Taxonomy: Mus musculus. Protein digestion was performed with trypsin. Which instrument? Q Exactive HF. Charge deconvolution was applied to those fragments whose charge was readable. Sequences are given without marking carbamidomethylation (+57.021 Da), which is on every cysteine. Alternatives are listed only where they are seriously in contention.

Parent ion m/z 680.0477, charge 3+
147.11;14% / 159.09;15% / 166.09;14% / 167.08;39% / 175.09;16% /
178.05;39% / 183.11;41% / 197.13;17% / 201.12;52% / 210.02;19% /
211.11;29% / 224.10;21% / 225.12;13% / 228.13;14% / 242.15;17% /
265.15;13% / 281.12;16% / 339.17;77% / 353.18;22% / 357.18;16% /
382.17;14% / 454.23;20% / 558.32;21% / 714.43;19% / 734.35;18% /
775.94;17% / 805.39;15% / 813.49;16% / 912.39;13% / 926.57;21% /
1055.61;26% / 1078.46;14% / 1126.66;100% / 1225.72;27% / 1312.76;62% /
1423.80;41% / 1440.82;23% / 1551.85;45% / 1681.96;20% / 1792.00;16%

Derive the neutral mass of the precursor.
2037.121 Da; that is (m/z − 1.00728) times 3.

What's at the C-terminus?
Lysine, K.

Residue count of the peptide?
The peptide has 19 residues.

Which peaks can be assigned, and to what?
y1 (147.11), y6 (558.32), y7 (714.43), y8 (813.49), y9 (926.57), y10 (1055.61), y11 (1126.66), y12 (1225.72), y13 (1312.76), y14 (1440.82), y16 (1681.96), b3 (357.18), y14-NH3 (1423.80), y15-NH3 (1551.85), y15-H2O++ (775.94), y17-H2O (1792.00), b2-H2O (211.11), b3-H2O (339.17), a2 (201.12), internal VQ (228.13), internal QL (242.15)

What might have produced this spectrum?
EVQLQQSVAELVRPGASVK, 99%

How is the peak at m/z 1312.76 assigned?
m/z 1312.76 is assigned as y13, that is, the last 13 residues (SVAELVRPGASVK), charge 1+.

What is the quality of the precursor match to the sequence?
The calculated m/z comes out at 680.0479, for an error of -0.3 ppm.